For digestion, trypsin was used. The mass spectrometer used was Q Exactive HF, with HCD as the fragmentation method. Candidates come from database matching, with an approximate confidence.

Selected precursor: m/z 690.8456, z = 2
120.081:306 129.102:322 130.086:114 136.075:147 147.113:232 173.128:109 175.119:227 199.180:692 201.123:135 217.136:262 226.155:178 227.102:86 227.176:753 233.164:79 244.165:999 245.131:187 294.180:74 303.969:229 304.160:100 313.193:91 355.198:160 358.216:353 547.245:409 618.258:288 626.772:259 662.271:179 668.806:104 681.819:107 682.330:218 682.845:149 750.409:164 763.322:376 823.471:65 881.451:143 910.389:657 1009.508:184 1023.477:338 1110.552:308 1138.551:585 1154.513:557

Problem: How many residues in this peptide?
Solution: 12 residues.

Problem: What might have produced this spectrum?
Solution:
#1 IIMLFTDGGEER - firm

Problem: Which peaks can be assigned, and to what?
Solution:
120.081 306 imm F
129.102 322 ?
130.086 114 ?
136.075 147 ?
147.113 232 ?
173.128 109 ?
175.119 227 y1
199.180 692 a2
201.123 135 ?
217.136 262 IM-CO internal
226.155 178 ?
227.102 86 ?
227.176 753 b2
233.164 79 ?
244.165 999 ?
245.131 187 IM internal
294.180 74 ?
303.969 229 ?
304.160 100 y2
313.193 91 ?
355.198 160 ?
358.216 353 b3
547.245 409 y5
618.258 288 ?
626.772 259 ?
662.271 179 y6
668.806 104 ?
681.819 107 ?
682.330 218 prec-NH3^2
682.845 149 ?
750.409 164 ?
763.322 376 y7
823.471 65 ?
881.451 143 ?
910.389 657 y8
1009.508 184 ?
1023.477 338 y9
1110.552 308 ?
1138.551 585 ?
1154.513 557 y10

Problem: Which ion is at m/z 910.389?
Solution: m/z 910.389: y8, the last 8 residues (FTDGGEER), charge 1+.

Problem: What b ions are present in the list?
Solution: b2 and b3.